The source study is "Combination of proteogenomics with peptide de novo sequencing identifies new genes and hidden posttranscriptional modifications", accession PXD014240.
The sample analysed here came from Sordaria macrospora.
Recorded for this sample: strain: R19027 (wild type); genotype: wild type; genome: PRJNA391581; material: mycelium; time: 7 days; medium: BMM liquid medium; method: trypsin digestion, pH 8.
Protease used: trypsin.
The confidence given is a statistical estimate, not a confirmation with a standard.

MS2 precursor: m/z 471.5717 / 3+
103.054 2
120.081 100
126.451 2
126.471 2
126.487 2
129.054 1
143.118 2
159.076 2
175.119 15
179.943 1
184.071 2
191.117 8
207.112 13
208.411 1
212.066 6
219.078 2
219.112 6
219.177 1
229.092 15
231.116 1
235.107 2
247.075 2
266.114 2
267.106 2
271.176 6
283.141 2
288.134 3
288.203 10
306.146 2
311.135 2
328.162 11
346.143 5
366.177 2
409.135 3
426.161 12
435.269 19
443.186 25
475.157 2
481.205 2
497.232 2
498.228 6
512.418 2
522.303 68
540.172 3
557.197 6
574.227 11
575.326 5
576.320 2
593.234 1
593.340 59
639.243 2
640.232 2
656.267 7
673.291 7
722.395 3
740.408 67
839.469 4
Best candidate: NNVDMVFASFIR
Probability correct: 99%
Chemical formula: C63H97N17O18S
Monoisotopic mass: 1411.6918 Da
Cleavages seen: 10 of 11
Protein: Pyruvate kinase (SMACR_04927, A0A8S8ZME6)
Residues: 218-229
Organism: Sordaria macrospora
Order not fixed by the main ion series: none
Fragment ions: 120.081 immonium F, 159.076 internal AS, 175.119 y1, 191.117 internal FA-CO, 207.112 internal SF-CO, 212.066 b2-NH3, 219.078 internal DM-CO, 219.112 internal FA, 229.092 b2, 231.116 internal MV, 235.107 internal SF, 247.075 internal DM, 271.176 y2-NH3, 288.134 internal FAS-H2O, 288.203 y2, 306.146 internal FAS, 311.135 b3-NH3, 328.162 b3, 346.143 internal VDM, 426.161 b4-NH3, 435.269 y3, 443.186 b4, 522.303 y4, 557.197 b5-NH3, 574.227 b5, 575.326 y5-H2O, 576.320 y5-NH3, 593.340 y5, 656.267 b6-NH3, 673.291 b6, 722.395 y6-H2O, 740.408 y6, 839.469 y7